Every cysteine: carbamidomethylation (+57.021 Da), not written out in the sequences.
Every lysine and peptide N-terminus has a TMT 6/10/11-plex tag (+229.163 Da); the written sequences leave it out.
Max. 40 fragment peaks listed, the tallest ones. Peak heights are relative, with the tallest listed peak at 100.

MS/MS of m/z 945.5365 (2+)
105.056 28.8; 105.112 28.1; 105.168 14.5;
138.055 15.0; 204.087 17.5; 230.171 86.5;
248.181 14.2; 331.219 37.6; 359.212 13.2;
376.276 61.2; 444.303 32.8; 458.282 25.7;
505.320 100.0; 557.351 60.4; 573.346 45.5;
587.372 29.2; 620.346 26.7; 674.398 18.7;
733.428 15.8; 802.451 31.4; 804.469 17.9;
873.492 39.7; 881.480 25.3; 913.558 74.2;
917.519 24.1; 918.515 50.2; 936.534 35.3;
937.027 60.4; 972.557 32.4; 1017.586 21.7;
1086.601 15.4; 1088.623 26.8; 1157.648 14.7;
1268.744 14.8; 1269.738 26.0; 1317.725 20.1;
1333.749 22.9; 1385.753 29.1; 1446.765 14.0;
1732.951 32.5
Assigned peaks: 376.276 y1 +K, 505.320 y2 +E, 620.346 y3 +D, 733.428 y4 +L, 804.469 y5 +A, 918.515 y6 +N, 1017.586 y7 +V, 1088.623 y8 +A, 1317.725 y10 +TQ, 1446.765 y11 +E, 331.219 b1 +T, 444.303 b2 +I, 573.346 b3 +E, 674.398 b4 +T, 802.451 b5 +Q, 873.492 b6 +A, 972.557 b7 +V, 1086.601 b8 +N, 1157.648 b9 +A, 1385.753 b11 +LD, 936.534 prec-H2O++, 937.027 prec-NH3++, 230.171 whole tag
Match: TIETQAVNALDEK
Estimated confidence: almost certain, 99%
Formula: C76[13C]8H142N18[15N]2O28
Theoretical neutral mass: 1889.0512 Da
Share of listed intensity explained: 64%
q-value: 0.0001
Observed mass: 1889.058 Da
Order taken from the database: none

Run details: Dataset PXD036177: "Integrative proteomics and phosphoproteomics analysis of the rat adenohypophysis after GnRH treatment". This sample is of Rattus norvegicus origin. Experimental condition: material: adenohypophysis; multiplexed conditions: negative control and GnRH (gonadorelin) treated. Cleaved with trypsin. Fragmentation was carried out by HCD, with Q Exactive HF as the instrument.